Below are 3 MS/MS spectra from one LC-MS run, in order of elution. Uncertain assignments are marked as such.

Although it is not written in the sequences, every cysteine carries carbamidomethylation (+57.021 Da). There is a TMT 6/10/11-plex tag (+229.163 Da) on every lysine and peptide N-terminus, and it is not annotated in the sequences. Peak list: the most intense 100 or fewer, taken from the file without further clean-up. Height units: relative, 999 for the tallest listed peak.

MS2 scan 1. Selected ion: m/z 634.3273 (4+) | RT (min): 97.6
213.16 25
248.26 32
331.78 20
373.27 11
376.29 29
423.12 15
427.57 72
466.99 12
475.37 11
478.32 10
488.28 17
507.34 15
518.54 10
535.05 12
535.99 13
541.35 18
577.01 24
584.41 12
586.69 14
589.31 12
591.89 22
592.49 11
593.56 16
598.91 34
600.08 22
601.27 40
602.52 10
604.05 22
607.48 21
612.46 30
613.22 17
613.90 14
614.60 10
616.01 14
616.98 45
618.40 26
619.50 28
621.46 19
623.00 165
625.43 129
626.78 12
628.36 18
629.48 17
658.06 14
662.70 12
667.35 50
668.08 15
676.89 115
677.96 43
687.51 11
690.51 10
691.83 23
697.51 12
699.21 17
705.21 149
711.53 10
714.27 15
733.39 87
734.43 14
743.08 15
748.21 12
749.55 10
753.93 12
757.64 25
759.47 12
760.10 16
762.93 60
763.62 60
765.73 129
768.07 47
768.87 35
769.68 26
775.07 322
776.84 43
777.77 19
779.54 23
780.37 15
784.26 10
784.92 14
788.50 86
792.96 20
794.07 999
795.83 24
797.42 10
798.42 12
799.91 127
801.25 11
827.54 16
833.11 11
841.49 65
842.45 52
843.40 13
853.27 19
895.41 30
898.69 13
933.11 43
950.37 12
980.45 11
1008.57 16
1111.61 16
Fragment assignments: no assignments
Possible identities: no reliable match

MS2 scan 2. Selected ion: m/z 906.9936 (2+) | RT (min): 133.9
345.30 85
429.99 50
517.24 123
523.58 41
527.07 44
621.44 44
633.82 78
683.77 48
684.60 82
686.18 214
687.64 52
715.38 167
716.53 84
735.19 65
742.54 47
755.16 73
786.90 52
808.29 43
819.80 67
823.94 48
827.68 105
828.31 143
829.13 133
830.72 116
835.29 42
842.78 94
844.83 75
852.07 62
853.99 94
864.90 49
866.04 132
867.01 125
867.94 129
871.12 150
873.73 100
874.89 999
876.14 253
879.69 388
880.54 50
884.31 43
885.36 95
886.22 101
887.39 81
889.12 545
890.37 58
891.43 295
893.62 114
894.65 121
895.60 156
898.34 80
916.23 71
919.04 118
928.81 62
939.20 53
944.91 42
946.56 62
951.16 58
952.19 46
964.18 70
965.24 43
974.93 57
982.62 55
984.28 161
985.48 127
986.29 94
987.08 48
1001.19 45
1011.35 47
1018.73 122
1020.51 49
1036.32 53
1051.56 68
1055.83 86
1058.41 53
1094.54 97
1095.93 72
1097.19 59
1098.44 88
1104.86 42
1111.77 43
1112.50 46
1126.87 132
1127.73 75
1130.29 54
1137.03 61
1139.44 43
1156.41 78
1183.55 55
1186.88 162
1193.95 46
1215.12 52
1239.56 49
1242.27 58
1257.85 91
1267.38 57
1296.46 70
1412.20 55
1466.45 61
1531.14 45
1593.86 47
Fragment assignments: no assignments
Possible identities: unassigned

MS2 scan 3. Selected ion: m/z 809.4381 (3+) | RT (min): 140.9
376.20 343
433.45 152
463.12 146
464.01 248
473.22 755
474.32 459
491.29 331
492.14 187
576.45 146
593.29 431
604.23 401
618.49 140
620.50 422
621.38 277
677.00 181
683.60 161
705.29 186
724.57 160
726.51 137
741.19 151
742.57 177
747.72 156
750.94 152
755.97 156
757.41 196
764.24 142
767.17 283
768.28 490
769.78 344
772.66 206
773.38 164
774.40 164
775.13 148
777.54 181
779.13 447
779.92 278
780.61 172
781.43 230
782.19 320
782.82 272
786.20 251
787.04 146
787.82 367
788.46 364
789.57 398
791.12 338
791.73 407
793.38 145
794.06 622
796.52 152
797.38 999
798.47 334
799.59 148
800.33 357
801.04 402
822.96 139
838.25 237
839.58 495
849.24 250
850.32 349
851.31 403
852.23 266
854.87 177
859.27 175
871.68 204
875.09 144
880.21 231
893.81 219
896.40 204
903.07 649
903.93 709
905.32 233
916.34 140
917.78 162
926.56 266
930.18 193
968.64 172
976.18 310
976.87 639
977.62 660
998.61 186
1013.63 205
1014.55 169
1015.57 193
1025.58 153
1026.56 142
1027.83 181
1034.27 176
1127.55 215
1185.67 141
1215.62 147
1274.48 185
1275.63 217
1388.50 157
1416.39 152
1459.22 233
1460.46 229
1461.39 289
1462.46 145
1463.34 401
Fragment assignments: no assignments
Possible identities: unknown

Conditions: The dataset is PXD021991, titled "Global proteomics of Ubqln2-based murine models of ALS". Species listed for the study: Homo sapiens and Mus musculus. The study asks how loss or mutation of the proteasome shuttle UBQLN2, linked to familial ALS/FTD, changes the proteome of mouse neural tissue. This dataset is one TMT10-plex of hippocampus from Ubqln2 knockout and wild-type littermate male mice. It was split into 12 high-pH reversed-phase fractions, each analysed by SPS-MS3. Urea lysis, reduction/alkylation, methanol-chloroform precipitation, LysC/trypsin digestion, TMT10-plex labelling, basic-pH reversed-phase fractionation (12 fractions), nanoLC C18 with SPS-MS3 on an Orbitrap Fusion. Sample details: material: hippocampus; tmt channels: Ubqln2 knockout and wild type littermates mixed; method: TMT10-plex SPS-MS3, Orbitrap Fusion; fraction: 3. Proteolysis: trypsin. MS2 fragmentation method: CID. Fragment m/z values are accurate only to about 0.5.